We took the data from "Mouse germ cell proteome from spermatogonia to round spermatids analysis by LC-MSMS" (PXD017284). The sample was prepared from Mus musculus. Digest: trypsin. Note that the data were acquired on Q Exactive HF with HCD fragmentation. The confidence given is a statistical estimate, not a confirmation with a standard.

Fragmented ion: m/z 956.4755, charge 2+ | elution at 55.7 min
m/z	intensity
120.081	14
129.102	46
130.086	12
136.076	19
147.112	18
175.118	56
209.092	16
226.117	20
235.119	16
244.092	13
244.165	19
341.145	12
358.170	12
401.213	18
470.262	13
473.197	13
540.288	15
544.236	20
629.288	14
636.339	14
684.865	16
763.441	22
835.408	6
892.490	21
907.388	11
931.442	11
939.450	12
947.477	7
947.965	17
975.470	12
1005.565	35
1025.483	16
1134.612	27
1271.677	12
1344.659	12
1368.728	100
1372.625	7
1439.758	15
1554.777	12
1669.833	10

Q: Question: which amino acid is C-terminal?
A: The residue is arginine (R).

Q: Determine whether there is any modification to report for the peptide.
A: No, there is none to report.

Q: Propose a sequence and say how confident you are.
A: NKDDAPHELESQFILR - 0.99

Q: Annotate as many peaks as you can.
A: {"120.08": "imm F", "175.12": "y1", "226.12": "b2-NH3", "235.12": "internal-PH", "341.15": "b3-NH3", "358.17": "b3", "473.20": "b4", "544.24": "b5", "636.34": "y10^2", "684.87": "y11^2", "763.44": "y6", "835.41": "y14^2", "892.49": "y7", "907.39": "b8", "947.48": "precursor-H2O^2", "947.97": "precursor-NH3^2", "1005.57": "y8", "1134.61": "y9", "1271.68": "y10", "1368.73": "y11", "1439.76": "y12", "1554.78": "y13", "1669.83": "y14"}

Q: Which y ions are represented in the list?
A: y1, y6, y7, y8, y9, y10, y11, y12, y13 and y14.

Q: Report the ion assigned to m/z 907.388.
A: The ion at m/z 907.388 is b8, corresponding to the first 8 residues (NKDDAPHE), charge 1+.

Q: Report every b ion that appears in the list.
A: b3, b4, b5 and b8.

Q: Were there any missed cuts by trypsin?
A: n = 1; after K2.